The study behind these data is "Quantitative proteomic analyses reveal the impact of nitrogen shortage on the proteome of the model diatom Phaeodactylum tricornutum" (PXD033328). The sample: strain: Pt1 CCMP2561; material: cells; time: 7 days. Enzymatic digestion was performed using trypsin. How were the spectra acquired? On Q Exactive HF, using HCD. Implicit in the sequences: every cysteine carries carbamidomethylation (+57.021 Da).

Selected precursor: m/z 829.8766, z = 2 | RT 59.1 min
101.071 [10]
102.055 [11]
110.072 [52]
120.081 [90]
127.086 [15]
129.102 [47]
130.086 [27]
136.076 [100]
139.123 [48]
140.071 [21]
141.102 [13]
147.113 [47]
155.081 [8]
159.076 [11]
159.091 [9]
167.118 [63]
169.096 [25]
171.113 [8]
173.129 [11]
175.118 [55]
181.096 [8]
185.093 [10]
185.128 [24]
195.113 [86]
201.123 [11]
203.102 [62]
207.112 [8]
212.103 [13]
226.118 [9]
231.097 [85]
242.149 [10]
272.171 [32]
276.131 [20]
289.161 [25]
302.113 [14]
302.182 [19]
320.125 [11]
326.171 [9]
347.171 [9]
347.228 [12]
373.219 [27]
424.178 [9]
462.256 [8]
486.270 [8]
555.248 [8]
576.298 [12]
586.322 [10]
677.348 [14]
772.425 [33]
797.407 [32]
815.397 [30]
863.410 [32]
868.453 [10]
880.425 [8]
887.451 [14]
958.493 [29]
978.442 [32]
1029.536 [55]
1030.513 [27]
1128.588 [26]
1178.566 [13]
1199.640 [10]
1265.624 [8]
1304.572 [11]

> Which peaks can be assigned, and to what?
147.113 [y1 +K], 347.228 [y3 +SL], 462.256 [y4 +D], 576.298 [y5 +N], 677.348 [y6 +T], 978.442 [y8 +DW], 1178.566 [y10 +SI], 231.097 [b2 +TE], 129.102 [y1-H2O], 130.086 [y1-NH3], 203.102 [a2], 102.055 [imm(E)], 136.076 [imm(Y)], 159.091 [imm(W)]

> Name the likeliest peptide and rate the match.
TEYSSIDWTNDSLK, 99%

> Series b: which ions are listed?
b2.

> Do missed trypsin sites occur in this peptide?
None present.

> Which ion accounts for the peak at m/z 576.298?
It is y5 at m/z 576.298: the last 5 residues (NDSLK), charge 1+.